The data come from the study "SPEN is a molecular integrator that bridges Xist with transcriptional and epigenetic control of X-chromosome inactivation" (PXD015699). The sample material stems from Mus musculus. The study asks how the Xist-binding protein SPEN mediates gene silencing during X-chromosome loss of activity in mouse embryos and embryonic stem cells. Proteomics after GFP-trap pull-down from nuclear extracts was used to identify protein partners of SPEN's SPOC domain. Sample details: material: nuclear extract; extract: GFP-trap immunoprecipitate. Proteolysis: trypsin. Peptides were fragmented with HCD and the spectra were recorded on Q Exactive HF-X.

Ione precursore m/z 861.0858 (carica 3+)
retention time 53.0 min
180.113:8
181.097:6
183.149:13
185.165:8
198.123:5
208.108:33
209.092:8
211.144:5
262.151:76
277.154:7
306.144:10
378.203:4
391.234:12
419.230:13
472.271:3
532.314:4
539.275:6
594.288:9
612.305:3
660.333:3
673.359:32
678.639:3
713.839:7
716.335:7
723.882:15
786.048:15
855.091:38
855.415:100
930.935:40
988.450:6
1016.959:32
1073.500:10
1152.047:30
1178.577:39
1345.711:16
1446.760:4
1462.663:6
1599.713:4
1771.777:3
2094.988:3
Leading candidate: QPPLLGDHPAEYGEGRGFPSVDSR (confidence 90%)
Mods: none | Elemental formula: C113H169N33O37 | Theoretical neutral mass: 2580.2357 Da | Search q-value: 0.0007 | Species: Mus musculus | Residues whose order the peaks leave open: Q1-P2, P3-L4, H8-E11, Y12-E14, G15-F18, P19-D22, S23-R24
Fragment annotation:
180.113:8 <n/a>
181.097:6 <n/a>
183.149:13 <int PL-CO>
185.165:8 <n/a>
198.123:5 <a2+>
208.108:33 <b2-H2O+>
209.092:8 <b2-NH3+>
211.144:5 <int PL>
262.151:76 <y2+>
277.154:7 <n/a>
306.144:10 <b3-NH3+>
378.203:4 <n/a>
391.234:12 <n/a>
419.230:13 <b4-NH3+>
472.271:3 <n/a>
532.314:4 <b5-NH3+>
539.275:6 <y10++>
594.288:9 <n/a>
612.305:3 <n/a>
660.333:3 <y6+>
673.359:32 <n/a>
678.639:3 <n/a>
713.839:7 <y13++>
716.335:7 <n/a>
723.882:15 <n/a>
786.048:15 <y22+++>
855.091:38 <n/a>
855.415:100 <prec-NH3+++>
930.935:40 <y17++>
988.450:6 <y18++>
1016.959:32 <y19++>
1073.500:10 <y20++>
1152.047:30 <b22-NH3++>
1178.577:39 <y22++>
1345.711:16 <n/a>
1446.760:4 <n/a>
1462.663:6 <n/a>
1599.713:4 <n/a>
1771.777:3 <n/a>
2094.988:3 <n/a>